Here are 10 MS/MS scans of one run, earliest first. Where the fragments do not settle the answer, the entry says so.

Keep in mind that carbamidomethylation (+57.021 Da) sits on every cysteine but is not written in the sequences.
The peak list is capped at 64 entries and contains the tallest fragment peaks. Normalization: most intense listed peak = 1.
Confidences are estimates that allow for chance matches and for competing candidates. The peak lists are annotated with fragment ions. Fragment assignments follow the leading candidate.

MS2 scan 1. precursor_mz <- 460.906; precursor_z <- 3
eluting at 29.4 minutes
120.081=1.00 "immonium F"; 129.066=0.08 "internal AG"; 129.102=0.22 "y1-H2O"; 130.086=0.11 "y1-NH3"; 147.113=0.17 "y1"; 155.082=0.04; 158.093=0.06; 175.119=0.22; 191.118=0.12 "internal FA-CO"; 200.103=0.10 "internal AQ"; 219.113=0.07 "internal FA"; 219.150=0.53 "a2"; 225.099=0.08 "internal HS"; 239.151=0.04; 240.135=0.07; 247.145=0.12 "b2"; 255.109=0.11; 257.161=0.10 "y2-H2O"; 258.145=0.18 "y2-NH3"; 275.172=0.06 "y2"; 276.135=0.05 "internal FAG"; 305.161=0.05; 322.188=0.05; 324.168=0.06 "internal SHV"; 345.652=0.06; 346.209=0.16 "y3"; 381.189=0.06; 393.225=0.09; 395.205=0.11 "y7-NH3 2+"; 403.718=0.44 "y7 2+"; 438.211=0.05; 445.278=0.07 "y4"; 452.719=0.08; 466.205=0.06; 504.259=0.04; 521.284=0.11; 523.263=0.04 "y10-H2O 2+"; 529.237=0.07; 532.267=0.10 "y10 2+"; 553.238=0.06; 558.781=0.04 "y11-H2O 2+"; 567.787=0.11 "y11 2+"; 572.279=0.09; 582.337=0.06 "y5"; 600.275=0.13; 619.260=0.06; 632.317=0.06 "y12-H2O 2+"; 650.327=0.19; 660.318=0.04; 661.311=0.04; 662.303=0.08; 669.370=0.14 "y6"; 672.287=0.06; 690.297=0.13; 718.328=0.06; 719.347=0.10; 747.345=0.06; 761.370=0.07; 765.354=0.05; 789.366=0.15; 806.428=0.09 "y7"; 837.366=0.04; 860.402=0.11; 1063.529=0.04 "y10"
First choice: VFAGAEHSHVAQK
How sure: confident
Mods: none
Molecular formula: C61H93N19O18
Protein match: Large ribosomal subunit protein uL13 (rplM, D5R9X0)
Protein positions: 126-138

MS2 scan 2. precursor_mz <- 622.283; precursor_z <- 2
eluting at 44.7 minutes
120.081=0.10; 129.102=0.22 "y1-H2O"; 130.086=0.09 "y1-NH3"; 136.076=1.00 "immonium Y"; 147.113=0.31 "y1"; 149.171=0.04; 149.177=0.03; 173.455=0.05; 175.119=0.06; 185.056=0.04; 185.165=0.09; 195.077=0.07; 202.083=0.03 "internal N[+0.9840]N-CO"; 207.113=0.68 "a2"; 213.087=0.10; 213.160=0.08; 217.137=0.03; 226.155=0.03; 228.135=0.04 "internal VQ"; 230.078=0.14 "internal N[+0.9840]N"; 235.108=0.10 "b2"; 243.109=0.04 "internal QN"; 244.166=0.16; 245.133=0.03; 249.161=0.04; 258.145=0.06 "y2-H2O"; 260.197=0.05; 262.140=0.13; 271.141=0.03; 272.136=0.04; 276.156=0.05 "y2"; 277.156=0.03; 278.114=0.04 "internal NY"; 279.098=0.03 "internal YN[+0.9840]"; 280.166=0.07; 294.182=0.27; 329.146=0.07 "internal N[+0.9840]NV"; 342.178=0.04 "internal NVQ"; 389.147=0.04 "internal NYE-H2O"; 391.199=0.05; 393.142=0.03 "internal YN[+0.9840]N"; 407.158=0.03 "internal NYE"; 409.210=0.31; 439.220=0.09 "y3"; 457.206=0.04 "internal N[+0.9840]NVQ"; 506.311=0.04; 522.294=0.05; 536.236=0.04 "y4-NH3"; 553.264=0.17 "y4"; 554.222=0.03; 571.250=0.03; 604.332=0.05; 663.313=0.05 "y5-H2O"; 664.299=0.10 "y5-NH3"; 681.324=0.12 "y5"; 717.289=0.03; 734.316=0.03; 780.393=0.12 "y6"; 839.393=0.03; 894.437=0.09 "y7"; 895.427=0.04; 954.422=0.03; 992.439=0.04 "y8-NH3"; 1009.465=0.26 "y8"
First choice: AYN[+0.9840]NVQNYEK
How sure: likely
Other possibilities: AYNN[+0.9840]VQNYEK [unlikely]
The doubt is over which residue is modified.
Protein match: Tetratricopeptide repeat protein (HMPREF0397_0477, D5RB92)
Protein positions: 44-53

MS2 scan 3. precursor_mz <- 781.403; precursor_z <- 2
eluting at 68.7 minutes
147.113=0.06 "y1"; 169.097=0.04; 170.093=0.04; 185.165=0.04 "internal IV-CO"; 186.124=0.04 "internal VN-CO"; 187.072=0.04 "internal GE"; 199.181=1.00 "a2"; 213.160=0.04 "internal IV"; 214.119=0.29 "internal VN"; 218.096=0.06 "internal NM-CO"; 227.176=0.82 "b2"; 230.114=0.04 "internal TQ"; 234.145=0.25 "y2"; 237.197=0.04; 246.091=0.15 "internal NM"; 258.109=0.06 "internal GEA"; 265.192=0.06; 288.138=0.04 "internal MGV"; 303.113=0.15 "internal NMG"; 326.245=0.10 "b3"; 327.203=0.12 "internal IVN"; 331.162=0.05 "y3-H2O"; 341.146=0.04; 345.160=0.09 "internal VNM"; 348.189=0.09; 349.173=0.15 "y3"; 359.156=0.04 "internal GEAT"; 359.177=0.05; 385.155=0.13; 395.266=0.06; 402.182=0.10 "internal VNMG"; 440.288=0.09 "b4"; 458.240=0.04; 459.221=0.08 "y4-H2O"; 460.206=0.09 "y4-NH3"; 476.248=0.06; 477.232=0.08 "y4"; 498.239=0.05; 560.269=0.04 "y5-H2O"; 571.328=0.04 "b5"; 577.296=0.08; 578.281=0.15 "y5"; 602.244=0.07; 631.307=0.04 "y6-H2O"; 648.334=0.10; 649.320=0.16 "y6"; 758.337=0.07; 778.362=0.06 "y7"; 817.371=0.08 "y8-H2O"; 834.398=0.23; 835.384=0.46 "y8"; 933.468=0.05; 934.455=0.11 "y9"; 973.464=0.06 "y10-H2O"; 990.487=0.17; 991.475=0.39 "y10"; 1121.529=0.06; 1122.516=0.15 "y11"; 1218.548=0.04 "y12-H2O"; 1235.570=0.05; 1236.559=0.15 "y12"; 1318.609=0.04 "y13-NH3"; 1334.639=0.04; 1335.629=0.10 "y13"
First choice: IIVNMGVGEATQN[+0.9840]SK
How sure: probable
Mods: deamidation on N13
Molecular formula: C65H112N18O24S
Protein match: Large ribosomal subunit protein uL5 (rplE, Q8RIG8)
Protein positions: 38-52

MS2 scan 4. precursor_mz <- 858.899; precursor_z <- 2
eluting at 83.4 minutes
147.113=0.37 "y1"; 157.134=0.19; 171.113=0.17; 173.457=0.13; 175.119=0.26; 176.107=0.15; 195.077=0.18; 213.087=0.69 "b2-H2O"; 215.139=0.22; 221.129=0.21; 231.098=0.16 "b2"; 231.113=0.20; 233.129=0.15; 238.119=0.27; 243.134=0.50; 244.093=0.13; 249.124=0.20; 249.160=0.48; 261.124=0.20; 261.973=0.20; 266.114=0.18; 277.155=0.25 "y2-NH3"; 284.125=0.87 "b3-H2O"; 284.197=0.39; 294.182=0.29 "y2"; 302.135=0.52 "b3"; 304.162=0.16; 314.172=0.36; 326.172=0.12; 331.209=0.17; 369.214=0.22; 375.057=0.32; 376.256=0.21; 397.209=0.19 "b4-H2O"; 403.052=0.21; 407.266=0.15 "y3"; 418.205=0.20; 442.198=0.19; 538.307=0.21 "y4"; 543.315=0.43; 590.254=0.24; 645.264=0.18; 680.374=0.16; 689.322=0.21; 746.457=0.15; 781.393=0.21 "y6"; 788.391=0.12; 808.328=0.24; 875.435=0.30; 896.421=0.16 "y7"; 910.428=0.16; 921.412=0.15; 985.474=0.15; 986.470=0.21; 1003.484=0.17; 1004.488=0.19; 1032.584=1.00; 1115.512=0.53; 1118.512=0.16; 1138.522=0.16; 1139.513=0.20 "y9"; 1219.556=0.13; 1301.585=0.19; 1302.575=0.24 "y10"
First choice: ETAIYNEN[+0.9840]NEMLFK
How sure: likely
Other possibilities: ETAIYNENNEMLFK picked at isotope +1 [unlikely]
Either deamidation, or the instrument picked a heavier isotope.
Protein match: MORN repeat protein (HMPREF0397_0397, D5RB12)
Protein positions: 143-156

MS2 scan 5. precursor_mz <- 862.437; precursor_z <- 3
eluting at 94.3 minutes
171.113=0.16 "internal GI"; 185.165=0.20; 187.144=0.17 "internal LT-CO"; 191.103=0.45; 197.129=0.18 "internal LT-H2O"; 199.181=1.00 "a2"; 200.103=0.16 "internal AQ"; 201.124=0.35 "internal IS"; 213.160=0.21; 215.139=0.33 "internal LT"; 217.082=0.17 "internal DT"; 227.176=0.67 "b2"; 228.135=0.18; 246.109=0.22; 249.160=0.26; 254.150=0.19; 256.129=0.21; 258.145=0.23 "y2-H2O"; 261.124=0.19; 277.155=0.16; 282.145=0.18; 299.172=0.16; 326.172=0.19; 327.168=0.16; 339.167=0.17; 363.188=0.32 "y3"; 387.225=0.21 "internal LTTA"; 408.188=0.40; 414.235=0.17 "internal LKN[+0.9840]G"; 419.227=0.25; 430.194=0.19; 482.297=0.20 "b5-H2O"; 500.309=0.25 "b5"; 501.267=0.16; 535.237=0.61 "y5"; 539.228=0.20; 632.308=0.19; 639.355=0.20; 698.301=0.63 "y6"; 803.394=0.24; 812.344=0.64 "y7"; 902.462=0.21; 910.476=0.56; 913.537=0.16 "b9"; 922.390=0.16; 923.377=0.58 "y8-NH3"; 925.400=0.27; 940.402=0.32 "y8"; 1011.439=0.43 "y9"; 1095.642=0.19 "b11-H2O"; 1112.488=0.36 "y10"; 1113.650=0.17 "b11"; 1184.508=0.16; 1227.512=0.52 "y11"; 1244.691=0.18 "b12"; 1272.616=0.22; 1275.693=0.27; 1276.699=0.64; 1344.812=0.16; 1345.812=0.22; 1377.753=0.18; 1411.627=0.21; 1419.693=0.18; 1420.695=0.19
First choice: ILTTALKN[+0.9840]GISMLDTAQNYGDSEK picked at isotope +1
How sure: probable
Mods: deamidation on N8
Molecular formula: C110H182N28O41S
Protein match: Oxidoreductase, aldo/keto reductase family protein (HMPREF0397_1947, D5RFG2)
Protein positions: 29-52

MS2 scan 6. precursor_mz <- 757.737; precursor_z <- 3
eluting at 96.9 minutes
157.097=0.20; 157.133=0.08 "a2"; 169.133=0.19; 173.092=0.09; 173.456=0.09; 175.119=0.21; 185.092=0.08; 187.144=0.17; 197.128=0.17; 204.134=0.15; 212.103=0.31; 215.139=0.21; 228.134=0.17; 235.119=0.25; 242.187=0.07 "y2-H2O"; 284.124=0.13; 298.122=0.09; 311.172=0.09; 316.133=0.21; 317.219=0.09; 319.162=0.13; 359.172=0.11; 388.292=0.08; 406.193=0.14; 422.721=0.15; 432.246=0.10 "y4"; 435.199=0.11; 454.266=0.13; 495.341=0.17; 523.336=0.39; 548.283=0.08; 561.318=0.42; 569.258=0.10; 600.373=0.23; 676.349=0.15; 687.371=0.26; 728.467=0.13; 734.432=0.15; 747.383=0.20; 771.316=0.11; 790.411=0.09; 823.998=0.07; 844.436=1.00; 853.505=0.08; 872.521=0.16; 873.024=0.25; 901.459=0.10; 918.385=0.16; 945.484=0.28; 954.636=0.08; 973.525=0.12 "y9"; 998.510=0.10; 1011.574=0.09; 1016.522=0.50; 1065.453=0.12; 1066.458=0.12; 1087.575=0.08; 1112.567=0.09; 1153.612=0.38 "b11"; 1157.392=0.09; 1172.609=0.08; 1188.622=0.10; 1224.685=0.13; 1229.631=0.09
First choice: AIIEKPEMAIGGSRAAQN[+0.9840]GDIK picked at isotope +1
How sure: possible
Other possibilities: AIIEKPEMAIGGSRAAQNGDIK picked at isotope +2 [unlikely]; VGNIAGCIVIDGKVRNDSNIR picked at isotope +1 [unlikely]

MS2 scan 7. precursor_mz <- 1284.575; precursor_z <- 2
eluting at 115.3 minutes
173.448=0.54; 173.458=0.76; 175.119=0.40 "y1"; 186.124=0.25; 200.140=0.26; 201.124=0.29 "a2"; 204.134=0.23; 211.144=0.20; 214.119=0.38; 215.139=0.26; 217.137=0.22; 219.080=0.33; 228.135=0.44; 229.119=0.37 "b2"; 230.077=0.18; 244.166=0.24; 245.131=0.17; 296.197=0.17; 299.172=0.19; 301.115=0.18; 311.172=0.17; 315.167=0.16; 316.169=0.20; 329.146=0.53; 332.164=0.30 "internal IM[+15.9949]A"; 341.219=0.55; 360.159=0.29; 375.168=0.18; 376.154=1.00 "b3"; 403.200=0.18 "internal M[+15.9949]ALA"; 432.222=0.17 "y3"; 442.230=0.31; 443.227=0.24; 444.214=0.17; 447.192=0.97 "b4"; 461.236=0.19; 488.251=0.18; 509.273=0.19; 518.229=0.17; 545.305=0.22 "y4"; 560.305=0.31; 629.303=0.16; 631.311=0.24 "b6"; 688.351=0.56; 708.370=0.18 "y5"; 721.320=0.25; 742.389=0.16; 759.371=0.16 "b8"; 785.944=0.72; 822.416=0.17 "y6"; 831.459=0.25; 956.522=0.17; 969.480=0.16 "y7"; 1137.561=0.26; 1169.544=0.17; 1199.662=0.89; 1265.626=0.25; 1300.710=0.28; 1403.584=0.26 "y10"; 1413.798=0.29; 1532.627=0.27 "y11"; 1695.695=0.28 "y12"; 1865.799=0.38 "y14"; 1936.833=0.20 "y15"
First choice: DIM[+15.9949]ALAAGLYECCNFNYLQER picked at isotope +1
How sure: confident
Mods: oxidation on M3
Molecular formula: C110H167N29O36S3
Protein match: Beta-eliminating lyase (tnaA, D5RF17)
Protein positions: 379-399

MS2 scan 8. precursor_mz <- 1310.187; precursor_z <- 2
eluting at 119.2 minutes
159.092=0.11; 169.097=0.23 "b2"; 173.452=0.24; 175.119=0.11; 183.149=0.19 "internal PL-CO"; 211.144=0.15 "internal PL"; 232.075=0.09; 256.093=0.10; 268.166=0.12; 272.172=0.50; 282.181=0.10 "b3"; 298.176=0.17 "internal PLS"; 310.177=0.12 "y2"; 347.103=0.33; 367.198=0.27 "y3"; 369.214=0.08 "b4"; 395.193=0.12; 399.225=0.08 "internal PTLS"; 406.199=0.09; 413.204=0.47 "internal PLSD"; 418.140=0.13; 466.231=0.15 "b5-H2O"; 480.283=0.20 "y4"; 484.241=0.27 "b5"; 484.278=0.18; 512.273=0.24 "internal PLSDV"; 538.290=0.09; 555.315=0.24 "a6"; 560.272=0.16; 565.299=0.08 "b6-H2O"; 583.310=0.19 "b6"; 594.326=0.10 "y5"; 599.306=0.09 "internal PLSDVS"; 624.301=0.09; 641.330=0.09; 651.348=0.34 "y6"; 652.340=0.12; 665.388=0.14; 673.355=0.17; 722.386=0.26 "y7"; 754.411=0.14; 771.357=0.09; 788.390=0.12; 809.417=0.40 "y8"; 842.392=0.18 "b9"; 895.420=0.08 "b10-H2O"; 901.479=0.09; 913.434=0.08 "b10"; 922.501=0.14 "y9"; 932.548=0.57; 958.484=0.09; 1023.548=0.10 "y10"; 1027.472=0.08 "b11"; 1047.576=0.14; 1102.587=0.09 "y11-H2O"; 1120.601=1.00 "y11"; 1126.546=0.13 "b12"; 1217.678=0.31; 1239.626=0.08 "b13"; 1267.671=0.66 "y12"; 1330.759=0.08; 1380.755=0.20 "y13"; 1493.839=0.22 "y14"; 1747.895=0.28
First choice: APLSDVSGN[+0.9840]ANVLIFPTLSAGNIGYK
How sure: probable
Mods: deamidation on N9
Molecular formula: C118H187N29O38
Protein match: Phosphate acetyltransferase (pta, D5RD20)
Protein positions: 260-285

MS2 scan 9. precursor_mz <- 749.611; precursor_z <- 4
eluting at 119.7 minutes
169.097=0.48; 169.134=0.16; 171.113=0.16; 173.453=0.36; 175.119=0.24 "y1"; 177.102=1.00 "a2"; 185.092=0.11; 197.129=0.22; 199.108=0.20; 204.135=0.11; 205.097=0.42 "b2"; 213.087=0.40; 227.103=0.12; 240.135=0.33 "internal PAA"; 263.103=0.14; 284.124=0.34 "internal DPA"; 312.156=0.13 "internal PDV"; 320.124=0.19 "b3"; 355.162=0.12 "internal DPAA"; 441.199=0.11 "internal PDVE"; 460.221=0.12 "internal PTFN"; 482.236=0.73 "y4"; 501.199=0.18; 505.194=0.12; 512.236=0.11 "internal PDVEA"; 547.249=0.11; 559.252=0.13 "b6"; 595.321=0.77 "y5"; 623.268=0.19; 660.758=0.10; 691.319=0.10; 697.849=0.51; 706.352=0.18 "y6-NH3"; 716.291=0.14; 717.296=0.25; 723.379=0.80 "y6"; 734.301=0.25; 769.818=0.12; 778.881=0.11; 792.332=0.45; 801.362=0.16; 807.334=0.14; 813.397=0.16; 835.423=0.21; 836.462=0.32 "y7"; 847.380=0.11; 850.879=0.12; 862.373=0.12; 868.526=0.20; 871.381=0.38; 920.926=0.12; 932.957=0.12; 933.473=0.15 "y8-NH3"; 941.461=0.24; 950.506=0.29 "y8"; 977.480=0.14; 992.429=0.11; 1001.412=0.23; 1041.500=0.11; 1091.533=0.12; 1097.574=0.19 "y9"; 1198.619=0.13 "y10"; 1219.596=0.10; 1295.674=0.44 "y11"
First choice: GFDPAAPDVEAPDLPVAPTFNIQLGSYR plus a calcium ion in place of two protons (+37.947 Da), site not determined
How sure: possible

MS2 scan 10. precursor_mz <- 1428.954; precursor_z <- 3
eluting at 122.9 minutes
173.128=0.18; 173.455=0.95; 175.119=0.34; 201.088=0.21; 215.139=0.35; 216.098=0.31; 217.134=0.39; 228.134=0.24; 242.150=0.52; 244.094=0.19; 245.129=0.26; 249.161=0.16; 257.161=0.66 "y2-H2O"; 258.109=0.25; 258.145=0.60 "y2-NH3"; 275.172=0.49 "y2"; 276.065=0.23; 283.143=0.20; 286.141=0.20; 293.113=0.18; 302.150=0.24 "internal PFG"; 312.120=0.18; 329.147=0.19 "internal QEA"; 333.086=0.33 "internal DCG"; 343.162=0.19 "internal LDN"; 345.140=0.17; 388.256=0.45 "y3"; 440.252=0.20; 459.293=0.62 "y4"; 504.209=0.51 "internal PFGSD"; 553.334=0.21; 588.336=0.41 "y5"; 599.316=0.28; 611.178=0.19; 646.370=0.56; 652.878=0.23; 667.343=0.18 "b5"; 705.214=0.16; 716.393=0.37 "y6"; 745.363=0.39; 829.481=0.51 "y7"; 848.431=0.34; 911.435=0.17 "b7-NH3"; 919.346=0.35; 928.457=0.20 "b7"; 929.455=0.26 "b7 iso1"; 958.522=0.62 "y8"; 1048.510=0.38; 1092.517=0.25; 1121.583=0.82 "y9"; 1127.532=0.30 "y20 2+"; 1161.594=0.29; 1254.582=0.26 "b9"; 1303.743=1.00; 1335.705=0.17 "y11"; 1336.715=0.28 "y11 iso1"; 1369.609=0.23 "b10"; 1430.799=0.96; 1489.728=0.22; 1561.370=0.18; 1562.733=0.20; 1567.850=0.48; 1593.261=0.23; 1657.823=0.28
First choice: KYFLDNFYYDCGDEEAPFGSDEGNDTLYELQEAIQK picked at isotope +1
How sure: likely
Other possibilities: KYFLDNFYYDCGDEEAPFGSDEGN[+0.9840]DTLYELQEAIQK [unlikely]

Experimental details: The material is from Fusobacterium nucleatum subsp. nucleatum ATCC 23726. The sample: strain: ATCC 23726; material: cells; genome: NZ_CP028109.1. Digestion protease: trypsin. MS instrument: Orbitrap Fusion | fragmentation: HCD.